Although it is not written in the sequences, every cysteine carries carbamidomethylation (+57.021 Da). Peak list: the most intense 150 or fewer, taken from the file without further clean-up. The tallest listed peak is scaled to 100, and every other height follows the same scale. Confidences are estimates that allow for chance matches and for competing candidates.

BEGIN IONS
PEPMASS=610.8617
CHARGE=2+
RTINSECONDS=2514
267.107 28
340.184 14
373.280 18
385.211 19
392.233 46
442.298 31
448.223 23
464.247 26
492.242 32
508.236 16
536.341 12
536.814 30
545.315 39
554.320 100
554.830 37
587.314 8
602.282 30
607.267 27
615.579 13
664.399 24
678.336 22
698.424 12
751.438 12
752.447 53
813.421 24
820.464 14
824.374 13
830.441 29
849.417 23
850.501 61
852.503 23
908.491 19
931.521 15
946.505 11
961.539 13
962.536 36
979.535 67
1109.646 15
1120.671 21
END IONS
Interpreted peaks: {"373.280": "y_3", "536.341": "y_4", "664.399": "y_5", "751.438": "y_6", "850.501": "y_7", "979.535": "y_8", "554.320": "y_9^2", "961.539": "b_8", "545.315": "y_9-H2O^2", "830.441": "b_7-H2O", "492.242": "int. SQYI"}
Proposed peptide: IKEVSQYILK (confidence 0.90)
PTMs: none; Monoisotopic mass: 1219.7176 Da; Error: -7.2 ppm; Explained intensity: 39%; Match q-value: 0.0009; Source protein: Type I restriction enzyme endonuclease subunit (Fjoh_4396, A5FBL4); Observed mass: 1219.709 Da

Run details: The sample was obtained from Flavobacterium johnsoniae. Recorded for this sample: medium: CYE medium. Proteins were cut into peptides with trypsin. Data were collected on timsTOF Pro.